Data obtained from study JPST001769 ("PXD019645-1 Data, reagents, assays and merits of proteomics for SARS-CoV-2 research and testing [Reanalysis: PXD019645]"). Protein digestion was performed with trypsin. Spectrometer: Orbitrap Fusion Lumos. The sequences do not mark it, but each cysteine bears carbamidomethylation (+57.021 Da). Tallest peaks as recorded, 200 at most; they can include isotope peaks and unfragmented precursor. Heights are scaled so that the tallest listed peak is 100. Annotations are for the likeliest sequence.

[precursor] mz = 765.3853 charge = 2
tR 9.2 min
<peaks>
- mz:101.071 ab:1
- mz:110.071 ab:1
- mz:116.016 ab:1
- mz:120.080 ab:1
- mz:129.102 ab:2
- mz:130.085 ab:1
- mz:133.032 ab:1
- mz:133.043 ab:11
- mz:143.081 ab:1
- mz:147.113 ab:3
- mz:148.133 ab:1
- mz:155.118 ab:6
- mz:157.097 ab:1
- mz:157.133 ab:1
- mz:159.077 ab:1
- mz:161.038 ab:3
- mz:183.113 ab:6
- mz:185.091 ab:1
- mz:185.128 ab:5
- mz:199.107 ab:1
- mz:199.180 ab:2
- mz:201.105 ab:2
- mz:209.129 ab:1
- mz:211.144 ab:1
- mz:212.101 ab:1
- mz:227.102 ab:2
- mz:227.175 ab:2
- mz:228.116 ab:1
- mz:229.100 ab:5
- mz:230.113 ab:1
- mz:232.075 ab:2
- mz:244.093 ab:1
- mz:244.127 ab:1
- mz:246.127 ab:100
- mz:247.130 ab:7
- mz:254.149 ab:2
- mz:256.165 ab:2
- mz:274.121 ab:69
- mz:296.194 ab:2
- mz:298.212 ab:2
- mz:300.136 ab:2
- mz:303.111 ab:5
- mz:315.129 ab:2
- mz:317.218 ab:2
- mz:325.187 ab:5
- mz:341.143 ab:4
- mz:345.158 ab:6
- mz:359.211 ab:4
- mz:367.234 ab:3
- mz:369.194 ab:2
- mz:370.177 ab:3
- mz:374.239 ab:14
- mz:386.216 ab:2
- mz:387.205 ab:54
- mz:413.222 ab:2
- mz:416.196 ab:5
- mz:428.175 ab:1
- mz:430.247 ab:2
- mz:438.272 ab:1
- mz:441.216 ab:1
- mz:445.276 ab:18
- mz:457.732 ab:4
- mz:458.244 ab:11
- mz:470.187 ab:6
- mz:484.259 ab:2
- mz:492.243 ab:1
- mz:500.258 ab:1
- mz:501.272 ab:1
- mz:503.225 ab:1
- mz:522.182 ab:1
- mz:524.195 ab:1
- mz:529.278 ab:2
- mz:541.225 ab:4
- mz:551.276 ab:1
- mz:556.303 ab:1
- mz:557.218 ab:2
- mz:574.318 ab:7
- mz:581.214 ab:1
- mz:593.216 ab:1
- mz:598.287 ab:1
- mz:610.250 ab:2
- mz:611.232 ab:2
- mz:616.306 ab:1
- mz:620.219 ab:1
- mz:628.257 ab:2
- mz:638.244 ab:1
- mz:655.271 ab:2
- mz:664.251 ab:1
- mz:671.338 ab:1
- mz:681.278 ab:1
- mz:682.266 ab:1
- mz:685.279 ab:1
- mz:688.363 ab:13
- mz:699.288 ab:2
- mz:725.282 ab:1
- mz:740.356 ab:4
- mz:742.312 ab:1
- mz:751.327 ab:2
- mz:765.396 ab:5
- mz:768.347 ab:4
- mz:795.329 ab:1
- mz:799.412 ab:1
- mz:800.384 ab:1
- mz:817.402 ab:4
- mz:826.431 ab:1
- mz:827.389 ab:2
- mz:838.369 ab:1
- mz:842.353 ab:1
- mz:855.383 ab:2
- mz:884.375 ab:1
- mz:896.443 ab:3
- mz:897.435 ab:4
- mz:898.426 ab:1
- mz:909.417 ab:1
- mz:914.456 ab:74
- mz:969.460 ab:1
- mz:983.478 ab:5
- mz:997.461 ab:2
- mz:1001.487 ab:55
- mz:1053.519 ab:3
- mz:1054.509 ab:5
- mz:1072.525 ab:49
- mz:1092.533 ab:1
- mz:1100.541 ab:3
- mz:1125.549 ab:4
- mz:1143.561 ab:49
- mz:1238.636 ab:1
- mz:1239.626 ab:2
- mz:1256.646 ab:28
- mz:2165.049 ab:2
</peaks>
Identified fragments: 147.113 y1, 317.218 y3, 374.239 y4, 445.276 y5, 574.318 y6, 688.363 y7, 817.402 y8, 914.456 y9, 457.732 y9²⁺, 1001.487 y10, 1072.525 y11, 1143.561 y12, 1256.646 y13, 274.121 b2, 387.205 b3, 458.244 b4, 529.278 b5, 616.306 b6, 129.102 y1-H2O, 130.085 y1-NH3, 556.303 y6-H2O, 671.338 y7-NH3, 800.384 y8-NH3, 896.443 y9-H2O, 897.435 y9-NH3, 983.478 y10-H2O, 492.243 y10-H2O²⁺, 1054.509 y11-H2O, 1125.549 y12-H2O, 1238.636 y13-H2O, 1239.626 y13-NH3, 369.194 b3-H2O, 133.043 a1, 246.127 a2, 359.211 a3, 430.247 a4, 143.081 AA internal, 157.097 SP-CO internal, 157.133 LA-CO internal, 159.077 AS internal, 185.091 SP internal, 185.128 LA internal, 199.107 PE-CO internal, 199.180 LL-CO internal, 212.101 AAS-H2O internal, 227.102 PE internal, 227.175 LL internal, 230.113 AAS internal, 244.093 EN internal, 256.165 LAA internal, 298.212 LLA internal, 315.129 NEA internal, 341.143 PEN internal, 428.175 SPEN internal, 470.187 PENE internal, 541.225 PENEA internal, 247.130 a2 M+1
Candidate: CLLAASPENEAGGLK - 0.99
Mods: only the fixed ones
Formula: C64H108N18O23S
Calculated mass: 1528.7555 Da
Mass error: +0.3 ppm
Bonds covered: 12 of 14
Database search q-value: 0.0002
Observed mass: 1528.756 Da